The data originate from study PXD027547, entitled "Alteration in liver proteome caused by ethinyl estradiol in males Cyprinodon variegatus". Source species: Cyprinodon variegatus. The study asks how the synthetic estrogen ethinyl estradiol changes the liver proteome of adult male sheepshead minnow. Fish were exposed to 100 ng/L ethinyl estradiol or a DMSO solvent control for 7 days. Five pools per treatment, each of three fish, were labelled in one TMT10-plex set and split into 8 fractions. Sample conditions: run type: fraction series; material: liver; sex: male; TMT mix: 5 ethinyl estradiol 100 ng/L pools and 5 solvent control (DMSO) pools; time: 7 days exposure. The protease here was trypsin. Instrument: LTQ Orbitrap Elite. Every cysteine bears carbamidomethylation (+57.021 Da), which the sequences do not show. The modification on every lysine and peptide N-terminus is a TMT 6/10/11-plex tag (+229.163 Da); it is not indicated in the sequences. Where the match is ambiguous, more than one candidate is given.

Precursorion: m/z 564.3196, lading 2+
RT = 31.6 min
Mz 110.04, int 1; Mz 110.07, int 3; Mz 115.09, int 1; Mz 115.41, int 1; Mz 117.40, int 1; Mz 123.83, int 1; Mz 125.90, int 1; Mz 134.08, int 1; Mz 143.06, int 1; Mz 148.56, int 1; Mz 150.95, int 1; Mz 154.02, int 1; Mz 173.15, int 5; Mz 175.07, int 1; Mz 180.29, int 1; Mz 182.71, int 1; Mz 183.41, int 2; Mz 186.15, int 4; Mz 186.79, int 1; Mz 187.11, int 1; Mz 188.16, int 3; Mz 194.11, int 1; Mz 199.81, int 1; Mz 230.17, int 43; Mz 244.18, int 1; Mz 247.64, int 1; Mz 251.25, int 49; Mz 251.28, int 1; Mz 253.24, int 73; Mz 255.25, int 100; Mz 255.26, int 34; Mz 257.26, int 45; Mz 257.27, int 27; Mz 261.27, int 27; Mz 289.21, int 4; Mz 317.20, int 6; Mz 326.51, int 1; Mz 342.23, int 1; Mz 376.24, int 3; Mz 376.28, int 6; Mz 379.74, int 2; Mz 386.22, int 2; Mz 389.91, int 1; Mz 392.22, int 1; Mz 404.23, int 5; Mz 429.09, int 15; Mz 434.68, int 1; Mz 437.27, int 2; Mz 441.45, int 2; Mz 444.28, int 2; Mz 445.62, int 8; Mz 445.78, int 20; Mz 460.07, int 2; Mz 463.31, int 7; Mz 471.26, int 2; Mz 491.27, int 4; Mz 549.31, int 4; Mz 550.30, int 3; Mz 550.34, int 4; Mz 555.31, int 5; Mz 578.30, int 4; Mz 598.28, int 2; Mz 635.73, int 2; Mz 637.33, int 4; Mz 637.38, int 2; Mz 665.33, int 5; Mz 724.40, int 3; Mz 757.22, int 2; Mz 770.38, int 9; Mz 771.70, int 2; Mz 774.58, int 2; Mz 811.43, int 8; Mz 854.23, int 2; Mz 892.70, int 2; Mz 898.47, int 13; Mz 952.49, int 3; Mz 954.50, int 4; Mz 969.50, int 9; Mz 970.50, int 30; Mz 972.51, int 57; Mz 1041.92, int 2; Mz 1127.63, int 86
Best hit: SSSSSSK
ID confidence: good
Mods: only the fixed ones
Precursor error: +1.0 ppm
Bonds covered: 6 of 6
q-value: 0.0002
Precursor neutral mass: 1126.625 Da
Order taken from the database: none
Interpreted peaks: 1127.63 -> precursor, 230.17 -> cleaved tag, 811.43 -> y6, 463.31 -> y2, 317.20 -> b1, 376.28 -> y1, 665.33 -> b5, 555.31 -> precursor-H2O^2, 404.23 -> b2, 289.21 -> a1, 637.33 -> a5, 578.30 -> b4, 550.34 -> y3, 491.27 -> b3, 376.24 -> a2, 550.30 -> a4, 724.40 -> y5, 386.22 -> b2-H2O, 637.38 -> y4